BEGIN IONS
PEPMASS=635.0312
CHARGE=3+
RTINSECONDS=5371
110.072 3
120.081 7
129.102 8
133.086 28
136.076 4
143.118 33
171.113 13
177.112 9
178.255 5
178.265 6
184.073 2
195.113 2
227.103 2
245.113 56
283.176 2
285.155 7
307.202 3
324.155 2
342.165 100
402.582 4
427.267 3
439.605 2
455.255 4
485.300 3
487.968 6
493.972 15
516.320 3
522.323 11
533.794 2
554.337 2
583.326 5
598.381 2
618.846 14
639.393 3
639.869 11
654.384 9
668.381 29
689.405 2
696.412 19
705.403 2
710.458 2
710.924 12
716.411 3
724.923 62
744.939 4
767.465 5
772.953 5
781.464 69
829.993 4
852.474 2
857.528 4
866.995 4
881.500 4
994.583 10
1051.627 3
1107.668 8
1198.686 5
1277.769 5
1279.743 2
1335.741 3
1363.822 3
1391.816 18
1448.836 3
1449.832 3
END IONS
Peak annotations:
y2 +PE: 245.113
y3 +P: 342.165
y9: 1051.627
y10 +F: 1198.686
y15^2: 866.995
b2 +AV: 171.113
b3 +N: 285.155
b7: 705.403
b8 +F: 852.474
b11^2 +IDR: 618.846
b12 +V: 1335.741
b12^2: 668.381
b13 +L: 1448.836
b13^2: 724.923
b14^2 +L: 781.464
b15^2 +P: 829.993
y2-H2O: 227.103
y3-H2O: 324.155
b13-NH3^2: 716.411
b14-NH3^2: 772.953
a2: 143.118
int(PP): 195.113
Imm-H: 110.072
Imm-F: 120.081
b13 iso1: 1449.832
Peptide: AVNGILHFIDRVLLPPE
Posterior probability: 0.99
Mods: none; Chemical formula: C89H143N23O23; Intensity explained: 63%; Cleavages seen: 9 of 16; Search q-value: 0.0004; Precursor neutral mass: 1902.072 Da

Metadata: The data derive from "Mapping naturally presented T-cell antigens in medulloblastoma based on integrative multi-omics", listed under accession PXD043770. Sampled organism(s): Homo sapiens. Experimental condition: material: brain tumor tissue; clinical group: medulloblastoma; extract: HLA class II immunoprecipitation (Tü39 and L243). No enzymatic digestion preceded the measurement of these peptides. Setup: Orbitrap Fusion Lumos, HCD.